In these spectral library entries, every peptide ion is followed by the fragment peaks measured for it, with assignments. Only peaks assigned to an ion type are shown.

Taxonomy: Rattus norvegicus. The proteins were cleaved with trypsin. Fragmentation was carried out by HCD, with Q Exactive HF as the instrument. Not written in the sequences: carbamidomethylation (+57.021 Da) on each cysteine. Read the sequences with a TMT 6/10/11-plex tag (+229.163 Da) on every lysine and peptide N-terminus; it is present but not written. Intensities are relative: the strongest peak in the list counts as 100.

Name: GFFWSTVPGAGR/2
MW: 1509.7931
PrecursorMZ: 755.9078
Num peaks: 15
120.081 32 imm. F
175.119 45 y1
230.171 100 intact tag
287.193 12 b1
434.263 20 b2
440.226 17 y5-NH3
457.250 30 y5
581.329 18 b3
744.403 19 y8
747.403 19 prec-NH3²⁺
854.447 15 b5
930.488 15 y9
955.499 22 b6
1054.560 24 b7
1077.549 16 y10
Posterior probability: 99%

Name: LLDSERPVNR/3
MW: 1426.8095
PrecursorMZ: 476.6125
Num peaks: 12
112.087 29 imm. R-NH3
158.093 21 y1-NH3
175.119 96 y1
230.171 100 intact tag
321.196 13 y5²⁺
343.254 17 b1
429.234 100 y7²⁺
470.937 14 prec-NH3³⁺
472.277 20 b6²⁺
485.283 57 y4
571.366 71 b3
627.351 23 b9²⁺
Posterior probability: 99%

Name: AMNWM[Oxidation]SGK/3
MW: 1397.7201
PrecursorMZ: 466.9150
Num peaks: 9
159.092 55 imm. W
230.171 100 intact tag
301.208 20 b1
376.276 84 y1
432.245 17 b2
433.300 33 y2
520.331 77 y3
546.292 64 b3
732.372 20 b4
Posterior probability: 99%

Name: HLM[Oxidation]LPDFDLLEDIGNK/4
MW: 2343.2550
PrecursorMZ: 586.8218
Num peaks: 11
120.081 47 imm. F
230.171 44 intact tag
376.276 92 y1
475.183 33 PDFD internal
547.342 97 y3
607.809 100 b8²⁺
627.350 13 b3
664.349 14 b9²⁺
740.436 35 b4
775.457 18 y5
1214.612 13 b8
Posterior probability: 99%

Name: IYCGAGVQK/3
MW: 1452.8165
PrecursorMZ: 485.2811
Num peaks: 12
133.043 76 imm. C(cam)
230.171 74 intact tag
244.158 15 y2-NH3²⁺
343.254 28 b1
376.276 100 y1
487.311 32 y2-NH3
504.335 100 y2
506.318 15 b2
660.428 18 y4
723.372 45 b4
794.411 24 b5
851.430 58 b6
Posterior probability: 99%